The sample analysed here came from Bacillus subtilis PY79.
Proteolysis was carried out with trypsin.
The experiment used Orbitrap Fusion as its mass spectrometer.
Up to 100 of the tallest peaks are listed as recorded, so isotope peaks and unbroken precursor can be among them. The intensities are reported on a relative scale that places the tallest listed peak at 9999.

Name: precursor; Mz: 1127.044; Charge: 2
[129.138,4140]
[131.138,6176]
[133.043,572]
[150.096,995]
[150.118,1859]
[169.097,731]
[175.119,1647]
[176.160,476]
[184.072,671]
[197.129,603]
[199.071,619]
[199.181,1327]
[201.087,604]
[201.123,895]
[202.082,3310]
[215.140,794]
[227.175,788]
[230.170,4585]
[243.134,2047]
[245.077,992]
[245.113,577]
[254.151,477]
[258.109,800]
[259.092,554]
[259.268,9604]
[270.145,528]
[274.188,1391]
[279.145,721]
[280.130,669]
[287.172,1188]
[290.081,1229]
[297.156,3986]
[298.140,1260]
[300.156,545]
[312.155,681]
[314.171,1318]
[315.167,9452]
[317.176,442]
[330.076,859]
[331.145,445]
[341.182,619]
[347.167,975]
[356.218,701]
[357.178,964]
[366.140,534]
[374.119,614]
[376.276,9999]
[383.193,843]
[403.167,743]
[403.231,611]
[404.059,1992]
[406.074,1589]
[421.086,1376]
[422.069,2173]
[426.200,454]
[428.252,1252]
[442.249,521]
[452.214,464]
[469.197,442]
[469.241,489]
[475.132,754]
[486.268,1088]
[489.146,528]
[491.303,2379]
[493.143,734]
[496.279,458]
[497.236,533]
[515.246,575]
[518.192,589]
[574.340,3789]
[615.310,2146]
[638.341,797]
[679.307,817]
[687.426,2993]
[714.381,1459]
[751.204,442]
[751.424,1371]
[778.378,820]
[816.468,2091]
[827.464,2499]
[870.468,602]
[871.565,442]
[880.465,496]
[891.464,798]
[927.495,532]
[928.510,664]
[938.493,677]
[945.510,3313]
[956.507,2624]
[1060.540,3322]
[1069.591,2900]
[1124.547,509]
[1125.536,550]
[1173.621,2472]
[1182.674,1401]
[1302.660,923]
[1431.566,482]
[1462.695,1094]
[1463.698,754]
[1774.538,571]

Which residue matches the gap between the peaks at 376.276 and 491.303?
For a gap of 115.027, the match is aspartate (D), with residue mass 115.027.

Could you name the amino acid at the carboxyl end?
Lysine (K)

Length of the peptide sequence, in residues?
The peptide has 17 residues.

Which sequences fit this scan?
1. NSLIEAVC[+57.0215]ELDEELM[+15.9949]DK[+229.1629], very high, 99%

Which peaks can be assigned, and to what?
[(376.276, "y1"), (491.303, "y2"), (638.341, "y3"), (751.424, "y4"), (880.465, "y5"), (1124.547, "y7"), (202.082, "b2"), (315.167, "b3"), (428.252, "b4"), (574.340, "y3-CH4SO"), (687.426, "y4-CH4SO"), (816.468, "y5-CH4SO"), (945.510, "y6-CH4SO"), (1060.540, "y7-CH4SO"), (1173.621, "y8-CH4SO"), (1302.660, "y9-CH4SO"), (1462.695, "y10-CH4SO"), (184.072, "b2-H2O"), (297.156, "b3-H2O"), (298.140, "b3-NH3"), (287.172, "a3"), (300.156, "internal-EAV"), (314.171, "internal-IEA"), (331.145, "internal-AVC[+57.0215]"), (356.218, "internal-LIE"), (374.119, "internal-DEE"), (403.167, "internal-C[+57.0215]EL"), (518.192, "internal-C[+57.0215]ELD"), (133.043, "C(cam) immonium"), (230.170, "intact tag"), (129.138, "tag reporter"), (131.138, "tag reporter"), (1463.698, "y10-CH4SO+i")]

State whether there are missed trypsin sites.
Zero.